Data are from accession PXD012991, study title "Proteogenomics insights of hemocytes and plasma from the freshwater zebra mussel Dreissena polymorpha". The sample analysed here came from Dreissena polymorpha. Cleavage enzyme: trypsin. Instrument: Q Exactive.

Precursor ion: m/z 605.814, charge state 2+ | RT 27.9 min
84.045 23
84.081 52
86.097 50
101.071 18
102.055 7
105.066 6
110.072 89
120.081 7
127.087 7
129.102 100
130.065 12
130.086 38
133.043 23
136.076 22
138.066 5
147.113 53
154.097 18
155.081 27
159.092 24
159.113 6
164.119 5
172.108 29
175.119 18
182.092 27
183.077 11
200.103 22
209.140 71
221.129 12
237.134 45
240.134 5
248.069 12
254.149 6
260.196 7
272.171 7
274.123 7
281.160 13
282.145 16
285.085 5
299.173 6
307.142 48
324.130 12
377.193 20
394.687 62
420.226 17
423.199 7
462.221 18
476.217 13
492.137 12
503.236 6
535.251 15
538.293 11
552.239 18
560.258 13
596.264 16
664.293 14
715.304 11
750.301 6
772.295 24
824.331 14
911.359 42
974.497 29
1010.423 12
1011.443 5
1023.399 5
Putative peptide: HVADHIDYIK
Confidence: 0.99
Mods: none | Theoretical neutral mass: 1209.6142 Da | Share of listed intensity explained: 50% | Bonds covered: 7 of 9
Ion assignments: y1-H2O 129.102 | immonium H 110.072 | a2 209.140 | b7++ 394.687 | y1 147.113 | immonium K-NH3 84.081 | immonium L/I 86.097 | b2 237.134 | y1-NH3 130.086 | y8 974.497 | immonium Y 136.076 | b8++ 476.217 | b5 560.258 | internal ADH 324.130 | y4 538.293 | b4 423.199 | y2 260.196
Probably mixed in: QAVSC[Carbamidomethyl]EDLC[Carbamidomethyl]K/2 at m/z 605.27, with b2 200.103 | b3 299.173 | y2 307.142 | y3 420.226 | y4 535.251 | y5 664.293 | y6 824.331 | y7 911.359 | y8 1010.423